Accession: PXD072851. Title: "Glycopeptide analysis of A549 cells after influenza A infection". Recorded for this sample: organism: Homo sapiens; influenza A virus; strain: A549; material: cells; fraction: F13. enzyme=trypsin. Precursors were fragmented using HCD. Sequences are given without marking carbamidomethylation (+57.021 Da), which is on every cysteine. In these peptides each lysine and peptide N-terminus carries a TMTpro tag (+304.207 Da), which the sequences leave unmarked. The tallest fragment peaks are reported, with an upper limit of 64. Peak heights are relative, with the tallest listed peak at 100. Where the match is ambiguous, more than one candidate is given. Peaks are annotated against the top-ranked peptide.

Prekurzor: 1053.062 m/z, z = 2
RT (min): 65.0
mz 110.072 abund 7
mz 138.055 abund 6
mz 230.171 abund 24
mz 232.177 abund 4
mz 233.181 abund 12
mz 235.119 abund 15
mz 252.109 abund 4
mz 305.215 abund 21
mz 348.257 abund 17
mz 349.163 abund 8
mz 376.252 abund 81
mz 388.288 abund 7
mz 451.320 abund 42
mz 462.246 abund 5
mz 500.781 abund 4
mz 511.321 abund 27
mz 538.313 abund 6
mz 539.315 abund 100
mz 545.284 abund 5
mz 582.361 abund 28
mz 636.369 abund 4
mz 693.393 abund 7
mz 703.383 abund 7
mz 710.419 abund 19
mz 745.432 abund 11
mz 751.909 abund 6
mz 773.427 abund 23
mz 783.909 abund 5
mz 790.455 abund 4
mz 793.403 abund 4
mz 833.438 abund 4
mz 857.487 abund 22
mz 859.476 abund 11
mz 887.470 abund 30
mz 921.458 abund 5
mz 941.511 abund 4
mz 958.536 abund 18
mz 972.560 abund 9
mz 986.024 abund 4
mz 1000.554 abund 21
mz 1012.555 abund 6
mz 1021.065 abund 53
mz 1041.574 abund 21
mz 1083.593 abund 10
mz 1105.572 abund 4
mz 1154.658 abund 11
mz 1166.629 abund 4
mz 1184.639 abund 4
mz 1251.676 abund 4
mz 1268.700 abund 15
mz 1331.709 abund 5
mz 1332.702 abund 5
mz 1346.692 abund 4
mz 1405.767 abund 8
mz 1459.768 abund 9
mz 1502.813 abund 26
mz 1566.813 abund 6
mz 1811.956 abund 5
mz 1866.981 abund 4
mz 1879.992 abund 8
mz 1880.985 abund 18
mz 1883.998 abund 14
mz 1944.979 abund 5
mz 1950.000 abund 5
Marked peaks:
b2	539.315
b1	376.252
prec-CH4SO 2+	1021.065
y1	451.320
b5	887.470
y2	582.361
a2	511.321
y10-CH4SO	1502.813
b4	773.427
y4	857.487
b6	1000.554
y6-CH4SO	1041.574
tag ion	305.215
y3	710.419
y5	958.536
a1	348.257
internal-PH	235.119
y8-CH4SO	1268.700
y7-CH4SO	1154.658
a5	859.476
a4	745.432
b7-CH4SO	1083.593
b10-CH4SO	1459.768
a6	972.560
y9-CH4SO	1405.767
internal-PHN	349.163
imm(H)	110.072
y3-NH3	693.393
y10-CH4SO 2+	751.909
y10	1566.813
internal-PHNL	462.246
y8	1332.702
b9-CH4SO	1331.709
y10 2+	783.909
y6	1105.572
y5-NH3	941.511
internal-HN	252.109
b8-CH4SO	1184.639
b3	636.369
b6 2+	500.781
Peptide call: AYPHNLM(ox)TFQMK, probability 0.99
Modifications: oxidation on M7
Molecular formula: C83[13C]14H151N19[15N]4O24S2
Theoretical neutral mass: 2104.1095 Da
Share of listed intensity explained: 81%
Cleavages seen: 11 of 11
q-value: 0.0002
Protein match: Translocating chain-associated membrane protein 1 (TRAM1, Q15629)
Residues: 155-166
Organism: Homo sapiens
Neutral mass: 2104.109 Da